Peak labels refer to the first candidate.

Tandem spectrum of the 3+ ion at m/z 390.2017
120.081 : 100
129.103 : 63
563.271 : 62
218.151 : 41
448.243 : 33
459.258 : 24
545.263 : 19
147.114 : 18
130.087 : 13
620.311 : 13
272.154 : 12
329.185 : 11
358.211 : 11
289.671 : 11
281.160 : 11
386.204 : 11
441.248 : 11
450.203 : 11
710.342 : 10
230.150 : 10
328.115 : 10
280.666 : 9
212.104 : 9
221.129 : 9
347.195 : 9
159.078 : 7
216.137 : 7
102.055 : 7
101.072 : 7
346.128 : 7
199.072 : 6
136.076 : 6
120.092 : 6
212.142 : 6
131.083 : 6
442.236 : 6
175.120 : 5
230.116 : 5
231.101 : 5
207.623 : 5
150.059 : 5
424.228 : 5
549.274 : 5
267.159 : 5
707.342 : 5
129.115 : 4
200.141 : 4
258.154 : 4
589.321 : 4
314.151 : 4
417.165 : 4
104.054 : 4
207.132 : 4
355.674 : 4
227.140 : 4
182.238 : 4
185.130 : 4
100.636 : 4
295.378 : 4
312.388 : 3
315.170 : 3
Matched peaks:
- 101.072: imm(Q)
- 102.055: imm(E)
- 120.081: imm(F)
- 129.103: y1-H2O
- 130.087: y1-NH3
- 147.114: y1
- 200.141: y2-H2O
- 212.104: internal QT-H2O
- 212.142: b2-H2O
- 218.151: y2
- 221.129: b4-H2O 2+
- 230.116: internal QT
- 230.150: b2
- 231.101: internal TE
- 328.115: internal DTE-H2O
- 329.185: y3-H2O
- 346.128: internal DTE
- 347.195: y3
- 355.674: y6 2+
- 358.211: b3
- 417.165: internal DTEA
- 441.248: b4-H2O
- 442.236: b4-NH3
- 448.243: y4
- 459.258: b4
- 545.263: y5-H2O
- 563.271: y5
- 710.342: y6
Rank 1: TKQTFDTEAK
ID confidence: almost certain, 99%
Next best: nothing close
PTMs: none; Molecular formula: C50H81N13O19; Calculated mass: 1167.5772 Da; Precursor mass error: +5.2 ppm; Observed mass: 1167.583 Da; Specificity: one end was not made by the enzyme; Order taken from the database: T1-K2

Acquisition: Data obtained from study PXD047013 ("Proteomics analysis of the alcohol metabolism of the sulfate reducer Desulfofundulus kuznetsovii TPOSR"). The sample is from Desulfofundulus sp. TPOSR. Conditions of this sample: strain: TPOSR (DSM 110707); genome: GCF_011393055.1; material: cells; treatment: methanol (20 mM) as electron donor; time: mid-exponential phase. Peptides were produced with trypsin as the protease. Precursors were fragmented using HCD; instrument: Orbitrap Exploris 480.